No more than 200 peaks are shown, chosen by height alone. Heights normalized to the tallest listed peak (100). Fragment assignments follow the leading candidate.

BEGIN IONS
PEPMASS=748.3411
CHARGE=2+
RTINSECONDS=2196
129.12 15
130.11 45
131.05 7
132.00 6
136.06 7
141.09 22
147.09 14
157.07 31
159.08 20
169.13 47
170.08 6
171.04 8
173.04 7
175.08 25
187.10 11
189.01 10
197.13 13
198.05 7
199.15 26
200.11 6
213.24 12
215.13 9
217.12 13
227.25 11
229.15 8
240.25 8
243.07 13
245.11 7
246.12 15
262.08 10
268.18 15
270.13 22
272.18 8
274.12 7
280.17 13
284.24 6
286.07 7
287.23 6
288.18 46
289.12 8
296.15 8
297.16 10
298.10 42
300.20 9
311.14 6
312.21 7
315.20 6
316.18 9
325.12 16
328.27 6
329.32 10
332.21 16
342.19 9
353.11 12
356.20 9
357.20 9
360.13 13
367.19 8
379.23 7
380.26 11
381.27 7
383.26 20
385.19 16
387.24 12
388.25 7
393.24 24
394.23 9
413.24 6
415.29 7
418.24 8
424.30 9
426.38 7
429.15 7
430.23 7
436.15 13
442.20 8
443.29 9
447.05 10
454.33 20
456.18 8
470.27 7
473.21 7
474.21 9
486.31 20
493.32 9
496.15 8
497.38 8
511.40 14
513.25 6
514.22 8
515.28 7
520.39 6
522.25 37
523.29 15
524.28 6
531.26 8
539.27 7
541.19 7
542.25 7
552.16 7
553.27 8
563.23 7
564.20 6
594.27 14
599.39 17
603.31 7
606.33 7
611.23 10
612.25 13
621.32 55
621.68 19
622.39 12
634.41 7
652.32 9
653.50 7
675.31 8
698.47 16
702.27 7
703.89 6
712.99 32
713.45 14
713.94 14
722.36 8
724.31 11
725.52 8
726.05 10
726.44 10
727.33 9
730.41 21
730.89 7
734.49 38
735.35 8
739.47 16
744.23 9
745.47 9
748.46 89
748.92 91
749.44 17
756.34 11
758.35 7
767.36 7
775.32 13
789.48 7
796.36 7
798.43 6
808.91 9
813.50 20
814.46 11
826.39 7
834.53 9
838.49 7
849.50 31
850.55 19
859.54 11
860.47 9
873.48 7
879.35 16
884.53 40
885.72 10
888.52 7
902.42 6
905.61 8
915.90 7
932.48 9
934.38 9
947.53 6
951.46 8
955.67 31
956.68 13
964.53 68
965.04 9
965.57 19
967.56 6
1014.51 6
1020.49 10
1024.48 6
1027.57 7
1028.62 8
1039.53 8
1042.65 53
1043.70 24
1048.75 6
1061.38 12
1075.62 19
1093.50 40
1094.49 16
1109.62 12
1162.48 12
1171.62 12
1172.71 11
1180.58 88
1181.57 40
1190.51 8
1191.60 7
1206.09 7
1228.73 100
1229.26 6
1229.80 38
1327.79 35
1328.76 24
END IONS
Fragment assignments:
175.08 y1
246.12 y2
393.24 y3
522.25 y4
621.32 y5
734.49 y6
849.50 y7
964.53 y8
1093.50 y9
1180.58 y10
316.18 b2
157.07 y1-H2O
229.15 y2-NH3
603.31 y5-H2O
947.53 y8-NH3
298.10 b2-H2O
385.19 b3-H2O
514.22 b4-H2O
744.23 b6-H2O
288.18 a2
739.47 precursor-H2O++
159.08 immonium W
394.23 y3 13C
523.29 y4 13C
735.35 y6 13C
850.55 y7 13C
1094.49 y9 13C
1181.57 y10 13C
Peptide: EWSEDDIVEFAR (confident)
Monoisotopic mass: 1494.6627 Da
Mass error: +3.3 ppm
Intensity explained: 25%
Bonds covered: 10 of 11
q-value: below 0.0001
Protein match: GTP-binding protein HSR1-related (Nmar_1534, A9A4X6)
Observed mass: 1494.668 Da

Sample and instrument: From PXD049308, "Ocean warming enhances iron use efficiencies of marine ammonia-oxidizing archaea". Material from Nitrosopumilus maritimus SCM1 was analysed. The sample: strain: SCM1; material: whole cells; medium: trace metal clean medium with 1 mM ammonia. Digested with trypsin. Acquisition was done on Orbitrap Fusion. Fragments were measured at unit resolution, so match them within 0.5 m/z.